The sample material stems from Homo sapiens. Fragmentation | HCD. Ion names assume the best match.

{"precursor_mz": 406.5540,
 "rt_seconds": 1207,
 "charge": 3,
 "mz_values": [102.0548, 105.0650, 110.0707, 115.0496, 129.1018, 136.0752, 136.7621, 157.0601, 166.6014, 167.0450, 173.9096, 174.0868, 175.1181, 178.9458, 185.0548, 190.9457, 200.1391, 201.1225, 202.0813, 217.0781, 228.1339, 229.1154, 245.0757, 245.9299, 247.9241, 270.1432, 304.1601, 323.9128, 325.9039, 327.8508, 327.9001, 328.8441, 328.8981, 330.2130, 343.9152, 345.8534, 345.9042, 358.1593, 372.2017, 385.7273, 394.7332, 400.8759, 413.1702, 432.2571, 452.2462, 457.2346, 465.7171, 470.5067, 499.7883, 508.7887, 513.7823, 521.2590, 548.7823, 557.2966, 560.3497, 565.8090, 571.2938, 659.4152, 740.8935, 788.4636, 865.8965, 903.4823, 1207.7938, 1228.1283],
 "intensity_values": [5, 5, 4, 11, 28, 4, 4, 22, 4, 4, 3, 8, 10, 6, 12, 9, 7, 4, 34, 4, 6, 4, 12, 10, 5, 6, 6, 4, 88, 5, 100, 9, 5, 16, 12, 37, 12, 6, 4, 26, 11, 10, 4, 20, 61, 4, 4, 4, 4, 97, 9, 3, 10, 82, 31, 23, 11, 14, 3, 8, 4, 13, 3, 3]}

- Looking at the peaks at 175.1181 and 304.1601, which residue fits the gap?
  The residue mass of glutamate (E) is 129.0426, which matches the gap of 129.0420.

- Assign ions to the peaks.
  175.12: y1
304.16: y2
432.26: y3
560.35: y4
659.42: y5
330.21: y5^2
788.46: y6
394.73: y6^2
903.48: y7
452.25: y7^2
508.79: y8^2
565.81: y9^2
202.08: b2
385.73: y6-H2O^2
499.79: y8-H2O^2
557.30: y9-NH3^2
185.05: b2-NH3
174.09: a2
400.88: prec-NH3^3
200.14: internal NL-CO
201.12: internal LD-CO
228.13: internal NL
229.12: internal LD
245.08: internal DE
358.16: internal LDE
102.05: imm(E)

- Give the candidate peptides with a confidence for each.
  1) SNLDEVKKER - confident

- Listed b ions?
  b2.